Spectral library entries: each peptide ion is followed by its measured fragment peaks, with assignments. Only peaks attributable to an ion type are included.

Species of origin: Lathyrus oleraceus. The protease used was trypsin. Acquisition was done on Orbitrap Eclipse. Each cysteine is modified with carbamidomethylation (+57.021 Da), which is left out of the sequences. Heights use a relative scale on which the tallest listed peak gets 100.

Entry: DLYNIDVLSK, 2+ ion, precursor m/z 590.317
86.096 (5) imm(L/I)
88.039 (2) a1
129.102 (4) y1-H2O
130.086 (2) y1-NH3
136.075 (54) imm(Y)
147.112 (4) y1
187.108 (2) int(DV-CO)
200.139 (2) int(NI-CO)
201.123 (100) a2
215.103 (1) int(DV)
216.134 (3) y2-H2O
228.134 (3) int(NI)
229.118 (16) b2
234.145 (15) y2
250.118 (2) int(YN-CO)
278.114 (12) int(YN)
328.188 (4) int(IDV)
343.162 (6) int(NID)
347.229 (14) y3
374.172 (1) b3-H2O
391.199 (3) int(LYN)
392.185 (3) b3
442.230 (6) int(NIDV)
446.298 (9) y4
489.200 (3) b4-NH3
506.226 (5) b4
561.325 (16) y5
619.310 (1) b5
674.409 (13) y6
771.427 (3) y7-NH3
788.452 (20) y7
934.496 (2) y8-NH3
951.516 (11) y8
Reliability: 99%

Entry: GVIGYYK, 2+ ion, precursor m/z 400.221
72.080 (18) imm(V)
84.080 (15) imm(K-NH3)
86.096 (52) imm(L/I)
129.102 (100) a2
130.086 (11) y1-NH3
136.075 (54) imm(Y)
143.118 (2) int(IG-CO)
147.113 (18) y1
157.097 (6) b2
171.112 (2) int(IG)
185.165 (5) int(VI-CO)
193.097 (6) int(GY-CO)
213.159 (1) int(VI)
221.092 (3) int(GY)
292.166 (6) y2-H2O
293.149 (1) y2-NH3
299.139 (5) int(YY-CO)
310.176 (36) y2
322.177 (1) y5++
327.134 (1) int(YY)
334.176 (14) int(IGY)
384.155 (2) int(GYY)
473.240 (8) y3
530.261 (40) y4
643.345 (24) y5
Reliability: 98%

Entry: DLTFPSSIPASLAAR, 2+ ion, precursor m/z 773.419
120.081 (6) imm(F)
175.119 (2) y1
185.092 (1) int(PS)
201.123 (12) a2
221.128 (4) int(TF-CO)
229.118 (6) b2
231.113 (1) int(TF-H2O)
249.123 (2) int(TF)
254.114 (3) int(PSS-H2O)
272.124 (2) int(PSS)
302.171 (1) a3
312.156 (31) b3-H2O
317.194 (1) y3
330.166 (14) b3
343.204 (1) y7++
385.208 (2) int(PSSI)
459.224 (6) b4-H2O
535.304 (9) y11++
608.839 (5) y12++
668.372 (2) y7-NH3
685.399 (43) y7
798.484 (5) y8
885.514 (6) y9
972.546 (10) y10
1051.585 (3) y11-H2O
1052.570 (1) y11-NH3
1069.598 (100) y11
1216.666 (6) y12
1317.709 (2) y13
Reliability: 99%

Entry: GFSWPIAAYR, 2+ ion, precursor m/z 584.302
86.096 (7) imm(L/I)
120.080 (11) imm(F)
136.075 (3) imm(Y)
158.092 (6) y1-NH3
159.091 (23) imm(W)
177.102 (14) a2
205.095 (5) b2
274.118 (6) b3-H2O
292.129 (8) b3
345.700 (11) y6++
480.254 (7) y4
593.341 (8) y5
690.393 (100) y6
876.471 (8) y7
963.503 (12) y8
Reliability: 99%

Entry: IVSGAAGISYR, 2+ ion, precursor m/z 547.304
86.096 (24) imm(L/I)
136.076 (2) imm(Y)
145.061 (1) int(SG)
175.119 (3) y1
185.165 (45) a2
187.108 (2) int(VS)
213.160 (13) b2
216.098 (3) int(SGA)
287.135 (2) int(SGAA)
300.193 (2) b3
315.167 (1) int(VSGA)
329.183 (1) int(AGIS)
338.183 (1) y2
408.189 (1) y3-NH3
425.215 (4) y3
481.757 (1) y10-H2O++
538.297 (3) y4
595.321 (14) y5
666.358 (15) y6
737.395 (5) y7
794.417 (14) y8
863.435 (3) y9-H2O
864.420 (1) y9-NH3
881.448 (100) y9
980.515 (8) y10
Reliability: 99%